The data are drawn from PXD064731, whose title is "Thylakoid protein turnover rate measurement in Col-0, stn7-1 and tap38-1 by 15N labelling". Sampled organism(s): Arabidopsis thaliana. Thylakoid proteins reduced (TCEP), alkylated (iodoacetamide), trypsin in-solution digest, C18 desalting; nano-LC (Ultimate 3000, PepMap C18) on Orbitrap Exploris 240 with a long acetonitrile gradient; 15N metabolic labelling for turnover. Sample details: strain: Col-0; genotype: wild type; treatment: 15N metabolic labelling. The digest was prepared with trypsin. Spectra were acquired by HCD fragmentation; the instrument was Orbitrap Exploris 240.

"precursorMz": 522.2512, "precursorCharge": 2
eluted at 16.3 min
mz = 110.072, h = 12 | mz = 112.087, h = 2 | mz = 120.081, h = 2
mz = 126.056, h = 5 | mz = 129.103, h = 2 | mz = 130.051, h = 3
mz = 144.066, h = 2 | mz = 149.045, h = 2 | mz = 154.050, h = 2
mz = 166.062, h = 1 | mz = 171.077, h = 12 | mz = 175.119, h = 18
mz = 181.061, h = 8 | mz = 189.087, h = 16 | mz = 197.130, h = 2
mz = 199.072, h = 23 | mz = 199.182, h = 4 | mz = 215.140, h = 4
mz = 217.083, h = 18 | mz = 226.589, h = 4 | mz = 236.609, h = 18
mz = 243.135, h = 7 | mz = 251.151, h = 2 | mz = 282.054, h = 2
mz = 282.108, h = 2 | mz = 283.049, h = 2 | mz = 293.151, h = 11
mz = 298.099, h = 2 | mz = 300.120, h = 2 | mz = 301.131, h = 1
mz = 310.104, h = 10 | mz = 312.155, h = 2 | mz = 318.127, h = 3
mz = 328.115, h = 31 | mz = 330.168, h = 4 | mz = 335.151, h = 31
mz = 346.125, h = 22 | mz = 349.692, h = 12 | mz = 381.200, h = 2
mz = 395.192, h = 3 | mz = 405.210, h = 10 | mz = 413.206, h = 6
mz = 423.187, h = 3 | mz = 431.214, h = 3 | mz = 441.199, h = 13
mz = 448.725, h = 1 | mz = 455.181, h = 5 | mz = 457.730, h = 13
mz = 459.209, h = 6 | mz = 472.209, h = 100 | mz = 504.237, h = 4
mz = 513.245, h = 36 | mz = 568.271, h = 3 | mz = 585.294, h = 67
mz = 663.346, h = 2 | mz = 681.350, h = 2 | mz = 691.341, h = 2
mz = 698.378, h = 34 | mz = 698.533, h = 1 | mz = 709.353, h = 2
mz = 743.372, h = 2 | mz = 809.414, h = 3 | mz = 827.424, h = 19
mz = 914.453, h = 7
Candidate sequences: {"ESELIHC(+57.02)R": "confident"}
Mods: carbamidomethylation on C7
Formula: C42H70N14O15S
Monoisotopic mass: 1042.4866 Da
Mass error: +1.2 ppm
Share of listed intensity explained: 83%
Bonds covered: 7 of 7
Protein match: Chlorophyll a-b binding protein 6, chloroplastic (LHCA1, Q01667)
Species: Arabidopsis thaliana
Neutral mass: 1042.488 Da
Stretches of unproven order: none
Explained peaks:
175.119  y1
335.151  y2
472.209  y3
585.294  y4
293.151  y4++
698.378  y5
349.692  y5++
827.424  y6
914.453  y7
457.730  y7++
217.083  b2
346.125  b3
459.209  b4
709.353  b6
455.181  y3-NH3
568.271  y4-NH3
681.350  y5-NH3
809.414  y6-H2O
405.210  y6-H2O++
448.725  y7-H2O++
199.072  b2-H2O
328.115  b3-H2O
441.199  b4-H2O
691.341  b6-H2O
189.087  a2
318.127  a3
431.214  a4
513.245  precursor-H2O++
215.140  internal EL-CO
243.135  internal EL
251.151  internal IH
298.099  internal HC(+57.02)
312.155  internal SEL-H2O
330.168  internal SEL
110.072  H immonium
112.087  R-NH3 immonium